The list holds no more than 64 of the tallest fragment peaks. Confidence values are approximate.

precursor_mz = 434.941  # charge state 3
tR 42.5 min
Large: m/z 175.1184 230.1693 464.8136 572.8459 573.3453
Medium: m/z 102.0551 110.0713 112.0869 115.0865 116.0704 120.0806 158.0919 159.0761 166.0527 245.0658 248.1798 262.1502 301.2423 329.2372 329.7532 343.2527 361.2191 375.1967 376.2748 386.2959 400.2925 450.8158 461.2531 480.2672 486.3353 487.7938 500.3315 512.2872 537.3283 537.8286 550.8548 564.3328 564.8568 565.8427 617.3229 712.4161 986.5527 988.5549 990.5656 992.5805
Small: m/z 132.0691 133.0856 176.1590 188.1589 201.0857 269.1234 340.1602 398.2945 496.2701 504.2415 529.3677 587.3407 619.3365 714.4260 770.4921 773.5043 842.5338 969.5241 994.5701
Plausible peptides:
* [TMT6plex]-VK[TMT6plex]LEAER (99%)
Chemical formula: C52[13C]8H105N13[15N]2O16
Explained intensity: 48%
Measured neutral mass: 1301.801 Da
Assigned peaks: [(175.1184, "y1"), (375.1967, "y3"), (504.2415, "y4"), (617.3229, "y5"), (487.7938, "y6^2"), (329.2372, "b1"), (400.2925, "b3^2"), (464.8136, "b4^2"), (500.3315, "b5^2"), (564.8568, "b6^2"), (158.0919, "y1-NH3"), (301.2423, "a1"), (102.0551, "Imm-E"), (112.0869, "Imm-R-NH3"), (230.1693, "tag ion")]

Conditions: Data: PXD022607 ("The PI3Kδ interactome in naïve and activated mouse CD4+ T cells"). Origin (species): Mus musculus. Experimental condition: material: CD4+ T cell blasts; extract: streptavidin affinity purification; mixed: p110δ-AviTag vs control pull-down, unstimulated vs TCR-stimulated. Proteolysis: trypsin. For these measurements the instrument was Q Exactive Plus and fragmentation was done by HCD.